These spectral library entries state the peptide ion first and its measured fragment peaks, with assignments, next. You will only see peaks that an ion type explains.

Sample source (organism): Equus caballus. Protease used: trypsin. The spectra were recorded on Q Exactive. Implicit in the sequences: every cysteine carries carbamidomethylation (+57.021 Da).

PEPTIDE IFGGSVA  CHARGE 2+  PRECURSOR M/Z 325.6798
115.050;8 <internal GG>
120.081;100 <imm. F>
177.102;4 <internal FG-CO>
205.097;14 <internal FG>
233.165;17 <a2>
258.145;20 <y3-H2O>
261.159;2 <b2>
262.119;18 <internal FGG>
276.155;7 <y3>
315.167;2 <y4-H2O>
333.177;17 <y4>
372.187;3 <y5-H2O>
390.198;51 <y5>
519.258;2 <y6-H2O>
537.267;35 <y6>
Confidence in the match: 90%

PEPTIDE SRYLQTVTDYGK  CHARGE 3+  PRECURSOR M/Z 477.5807
101.071;39 <imm. Q>
129.102;60 <y1-H2O>
130.086;27 <y1-NH3>
136.076;100 <imm. Y>
147.113;43 <y1>
173.128;25 <internal TV-CO>
186.124;21 <y2-H2O>
187.108;9 <y2-NH3>
189.087;6 <internal TD-CO>
201.123;10 <internal TV>
204.134;78 <y2>
217.082;19 <internal TD>
227.114;38 <b2-NH3>
244.140;37 <b2>
367.198;78 <y3>
379.209;11 <a3>
390.177;9 <b3-NH3>
407.203;36 <b3>
482.224;18 <y4>
492.293;35 <a4>
520.288;47 <b4>
583.272;53 <y5>
620.353;11 <a5>
648.346;25 <b5>
682.339;12 <y6>
721.400;15 <a6>
731.384;19 <b6-H2O>
749.393;15 <b6>
783.389;7 <y7>
Confidence in the match: 99%